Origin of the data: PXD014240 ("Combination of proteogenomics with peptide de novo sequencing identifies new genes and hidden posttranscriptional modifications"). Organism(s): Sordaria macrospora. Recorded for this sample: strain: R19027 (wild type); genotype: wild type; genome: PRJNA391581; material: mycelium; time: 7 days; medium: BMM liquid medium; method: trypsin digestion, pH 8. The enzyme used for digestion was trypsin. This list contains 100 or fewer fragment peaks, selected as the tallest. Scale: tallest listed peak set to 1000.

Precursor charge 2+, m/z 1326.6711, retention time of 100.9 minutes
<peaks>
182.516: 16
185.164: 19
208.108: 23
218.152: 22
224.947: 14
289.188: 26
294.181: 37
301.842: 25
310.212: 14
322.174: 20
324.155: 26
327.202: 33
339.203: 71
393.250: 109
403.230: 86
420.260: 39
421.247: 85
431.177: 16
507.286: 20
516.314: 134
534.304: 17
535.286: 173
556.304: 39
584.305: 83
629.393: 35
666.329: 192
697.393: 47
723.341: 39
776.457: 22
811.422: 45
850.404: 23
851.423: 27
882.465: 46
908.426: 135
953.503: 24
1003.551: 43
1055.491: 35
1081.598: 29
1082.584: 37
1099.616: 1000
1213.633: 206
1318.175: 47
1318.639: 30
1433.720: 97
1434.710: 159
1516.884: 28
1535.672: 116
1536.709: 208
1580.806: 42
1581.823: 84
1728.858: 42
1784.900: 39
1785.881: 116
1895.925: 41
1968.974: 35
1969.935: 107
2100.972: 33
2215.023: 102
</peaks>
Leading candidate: QPIVNMGQGFFGYNPPEFILNAAK [0.99]
Molecular formula: C124H182N30O33S
Calculated monoisotopic mass: 2651.3206 Da
Precursor error: +2.6 ppm
Cleavages seen: 12 of 23
Source protein: Aminotransferase class I/classII large domain-containing protein (SMACR_04085, A0A8S8ZGY7)
Residues: 75-98
Species: Sordaria macrospora
Neutral mass: 2651.328 Da
Residues the ladder does not order: Q1-I3, N5-Q8, G9-F10, G12-N14, P15-E17, A23-K24
Peak annotations: 208.108 -> b2-H2O, 218.152 -> y2, 289.188 -> y3, 310.212 -> internal PIV, 322.174 -> b3-NH3, 324.155 -> internal PPE, 327.202 -> internal IVN, 339.203 -> b3, 403.230 -> y4, 420.260 -> b4-H2O, 421.247 -> b4-NH3, 516.314 -> y5, 534.304 -> b5-H2O, 535.286 -> b5-NH3, 584.305 -> internal PPEFI, 629.393 -> y6, 666.329 -> b6-NH3, 697.393 -> internal PPEFIL, 723.341 -> b7-NH3, 776.457 -> y7, 851.423 -> b8-NH3, 908.426 -> b9-NH3, 1055.491 -> b10-NH3, 1081.598 -> y10-H2O, 1082.584 -> y10-NH3, 1099.616 -> y10, 1318.175 -> p-NH3++, 1433.720 -> y13, 1536.709 -> b14-NH3, 1580.806 -> y14, 1784.900 -> y16, 1895.925 -> y17-NH3, 2215.023 -> y20